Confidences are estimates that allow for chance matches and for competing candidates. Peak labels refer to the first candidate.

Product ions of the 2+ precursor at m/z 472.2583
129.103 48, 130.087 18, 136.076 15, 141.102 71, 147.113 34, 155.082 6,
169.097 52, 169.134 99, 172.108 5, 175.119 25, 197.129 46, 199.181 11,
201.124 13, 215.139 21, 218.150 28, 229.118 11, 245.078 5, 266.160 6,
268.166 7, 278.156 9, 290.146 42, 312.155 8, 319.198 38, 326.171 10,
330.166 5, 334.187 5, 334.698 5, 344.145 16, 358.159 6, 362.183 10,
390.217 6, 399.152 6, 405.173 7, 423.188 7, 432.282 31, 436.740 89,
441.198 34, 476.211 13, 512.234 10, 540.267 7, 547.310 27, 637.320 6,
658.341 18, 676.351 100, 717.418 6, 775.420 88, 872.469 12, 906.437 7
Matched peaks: 147.113 -> y1 +K, 218.150 -> y2 +A, 319.198 -> y3 +T, 432.282 -> y4 +I, 547.310 -> y5 +D, 676.351 -> y6 +E, 775.420 -> y7 +V, 872.469 -> y8 +P, 436.740 -> y8 2+, 169.097 -> b2 +AP, 268.166 -> b3 +V, 512.234 -> b5 +ED, 129.103 -> y1-H2O, 130.087 -> y1-NH3, 201.124 -> y2-NH3, 658.341 -> y6-H2O, 330.166 -> y6-NH3 2+, 141.102 -> a2, 169.134 -> PV-CO internal, 197.129 -> PV internal, 215.139 -> IT internal, 229.118 -> VE internal, 245.078 -> ED internal, 326.171 -> PVE internal, 344.145 -> VED internal, 358.159 -> EDI internal, 441.198 -> PVED internal
Best candidate: APVEDITAK
Probability correct: 99%
Modifications: none | Chemical formula: C41H70N10O15 | Calculated mass: 942.5022 Da | Error: -0.2 ppm | Explained intensity: 82% | Bond coverage: 8 of 8 | Source protein: Peroxisomal trans-2-enoyl-CoA reductase (Pecr, Q99MZ7) | Protein's organism: Mus musculus | Precursor neutral mass: 942.502 Da | Order not fixed by the main ion series: none

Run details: The biological material was derived from Mus musculus. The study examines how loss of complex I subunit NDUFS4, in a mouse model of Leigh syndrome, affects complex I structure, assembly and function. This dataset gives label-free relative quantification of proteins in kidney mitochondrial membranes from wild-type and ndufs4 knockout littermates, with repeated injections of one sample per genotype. Sample conditions: material: kidney mitochondrial membranes; genotype: wild type; health: healthy; time: age 4-5 weeks. The proteins had been digested by trypsin. Acquired on Q Exactive HF with HCD.